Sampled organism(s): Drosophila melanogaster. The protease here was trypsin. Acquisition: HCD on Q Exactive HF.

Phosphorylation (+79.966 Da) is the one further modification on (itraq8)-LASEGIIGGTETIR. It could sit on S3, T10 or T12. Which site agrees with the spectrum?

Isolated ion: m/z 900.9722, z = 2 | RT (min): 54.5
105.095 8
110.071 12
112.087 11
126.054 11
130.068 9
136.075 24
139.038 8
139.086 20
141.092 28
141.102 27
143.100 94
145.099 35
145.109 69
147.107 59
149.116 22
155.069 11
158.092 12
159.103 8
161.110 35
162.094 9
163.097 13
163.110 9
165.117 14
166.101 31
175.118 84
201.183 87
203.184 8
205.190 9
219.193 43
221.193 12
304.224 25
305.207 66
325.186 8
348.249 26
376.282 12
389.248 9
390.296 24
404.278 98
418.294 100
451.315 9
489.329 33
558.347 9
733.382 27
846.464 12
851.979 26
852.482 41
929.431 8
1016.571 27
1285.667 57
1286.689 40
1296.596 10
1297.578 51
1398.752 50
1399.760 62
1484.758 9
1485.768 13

S3 accounts for y7 at 733.382, y8 at 846.464 and y10 at 1016.571, which T10 cannot do. Compatible with y7 at 733.382, y8 at 846.464 and y10 at 1016.571: S3. Not compatible: T12. The position is S3, as in (itraq8)-LAS(ph)EGIIGGTETIR.

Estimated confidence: 99%
Interpreted peaks:
112.087 Imm-R-NH3
158.092 y1-NH3
175.118 y1
389.248 y3
390.296 a1
418.294 b1
489.329 b2
558.347 b3-H3PO4
733.382 y7
846.464 y8
851.979 p-H3PO4^2
852.482 p-H3PO4^2 M+1
1016.571 y10
1285.667 y13-H3PO4